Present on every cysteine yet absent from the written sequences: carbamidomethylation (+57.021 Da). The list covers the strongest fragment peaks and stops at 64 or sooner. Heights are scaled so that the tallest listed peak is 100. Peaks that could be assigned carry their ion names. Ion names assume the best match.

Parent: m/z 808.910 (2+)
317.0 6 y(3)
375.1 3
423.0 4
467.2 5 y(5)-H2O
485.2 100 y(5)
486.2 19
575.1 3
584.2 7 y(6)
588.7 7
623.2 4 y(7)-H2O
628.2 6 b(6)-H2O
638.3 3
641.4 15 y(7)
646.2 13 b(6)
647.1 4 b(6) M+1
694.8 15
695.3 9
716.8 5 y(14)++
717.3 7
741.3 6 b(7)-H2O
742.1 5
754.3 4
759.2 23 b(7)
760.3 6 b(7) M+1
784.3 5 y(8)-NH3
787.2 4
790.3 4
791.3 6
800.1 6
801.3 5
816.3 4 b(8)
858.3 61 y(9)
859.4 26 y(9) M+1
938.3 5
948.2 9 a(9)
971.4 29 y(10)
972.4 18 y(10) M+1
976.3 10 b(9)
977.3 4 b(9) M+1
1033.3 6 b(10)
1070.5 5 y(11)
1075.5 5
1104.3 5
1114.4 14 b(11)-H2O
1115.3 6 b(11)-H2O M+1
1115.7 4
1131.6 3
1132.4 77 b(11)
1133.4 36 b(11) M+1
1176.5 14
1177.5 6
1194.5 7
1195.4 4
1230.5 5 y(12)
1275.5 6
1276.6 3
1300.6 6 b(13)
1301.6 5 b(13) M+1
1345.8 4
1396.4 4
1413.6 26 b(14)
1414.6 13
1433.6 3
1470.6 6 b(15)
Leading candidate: ALSDCVIGCGVPALGK
Chance of being right: 0.99
Modified residues: only the fixed ones
Molecular formula: C68H117N19O22S2
Theoretical neutral mass: 1615.8062 Da
Share of listed intensity explained: 75%
Bond coverage: 12 of 15
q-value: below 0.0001
Residues whose order the peaks leave open: A1-L2, S3-D4, P12-A13

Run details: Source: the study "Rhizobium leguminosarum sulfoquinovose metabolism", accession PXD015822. The sample under study is from Rhizobium cf. leguminosarum. Sample details: material: whole cell lysate; treatment: sulfoquinovose. The proteins were cleaved with trypsin. Recorded with CID fragmentation (instrument: LTQ Orbitrap Elite). Fragment tolerance: 0.5 m/z.